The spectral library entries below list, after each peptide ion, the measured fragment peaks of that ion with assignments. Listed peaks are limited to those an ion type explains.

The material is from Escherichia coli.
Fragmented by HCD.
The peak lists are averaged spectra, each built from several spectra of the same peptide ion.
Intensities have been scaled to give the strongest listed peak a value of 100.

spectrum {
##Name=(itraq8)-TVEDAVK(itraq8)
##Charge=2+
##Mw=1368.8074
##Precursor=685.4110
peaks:
- 451.317 | 100 "y1"
- 749.400 | 65 "b4"
- 406.259 | 56 "b1"
- 820.438 | 51 "b5"
- 621.424 | 39 "y3"
- 305.211 | 37 "tag ion"
- 919.502 | 36 "b6"
- 505.327 | 31 "b2"
- 634.371 | 28 "b3"
- 676.406 | 25 "parent-H2O 2+"
- 865.495 | 22 "y5"
- 964.562 | 20 "y6"
- 736.452 | 19 "y4"
- 550.386 | 19 "y2"
}
Assignment confidence: 0.99

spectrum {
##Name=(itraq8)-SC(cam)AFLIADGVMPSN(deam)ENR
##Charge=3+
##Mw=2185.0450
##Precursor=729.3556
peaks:
- 175.120 | 100 "y1"
- 883.464 | 89 "b5"
- 770.381 | 83 "b4"
- 717.320 | 79 "y6"
- 418.206 | 73 "y3"
- 623.313 | 59 "b3"
- 104.054 | 39 "immonium M"
- 533.236 | 37 "y4"
- 305.211 | 35 "tag ion"
- 289.163 | 35 "y2"
- 848.359 | 29 "y7"
- 359.164 | 21 "y6 2+"
- 996.554 | 21 "b6"
}
Assignment confidence: 0.95